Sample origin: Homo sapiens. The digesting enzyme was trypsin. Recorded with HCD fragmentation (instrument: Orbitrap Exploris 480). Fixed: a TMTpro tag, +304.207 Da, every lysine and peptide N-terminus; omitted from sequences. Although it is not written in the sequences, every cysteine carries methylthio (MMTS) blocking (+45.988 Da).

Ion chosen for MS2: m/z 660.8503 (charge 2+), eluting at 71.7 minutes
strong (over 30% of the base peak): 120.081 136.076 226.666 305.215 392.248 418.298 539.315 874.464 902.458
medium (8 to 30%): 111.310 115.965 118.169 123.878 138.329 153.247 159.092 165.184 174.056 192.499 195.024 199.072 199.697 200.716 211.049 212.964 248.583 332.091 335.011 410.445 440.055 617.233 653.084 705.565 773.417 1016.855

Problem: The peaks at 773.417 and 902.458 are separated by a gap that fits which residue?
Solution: The step is 129.041; glutamate (E) has residue mass 129.043 and matches it.

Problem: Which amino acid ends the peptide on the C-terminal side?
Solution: S, that is, serine.

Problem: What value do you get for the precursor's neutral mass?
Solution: That works out to 1319.686 Da: (m/z − 1.00728) × 2.

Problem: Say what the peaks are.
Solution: [(392.248, "b1 +S"), (539.315, "b2 +F"), (773.417, "b4 +FS"), (902.458, "b5 +E"), (874.464, "a5"), (120.081, "Imm-F"), (305.215, "intact tag")]

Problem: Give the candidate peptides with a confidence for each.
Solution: SFFSEIISS
Match confidence: 0.95

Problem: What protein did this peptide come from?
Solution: Serine/threonine-protein phosphatase 2A 55 kDa regulatory subunit B gamma isoform (PPP2R2C, Q9Y2T4), residues 275 to 283 (not unique: other genes encoding it, 3).

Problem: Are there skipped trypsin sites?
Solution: None present.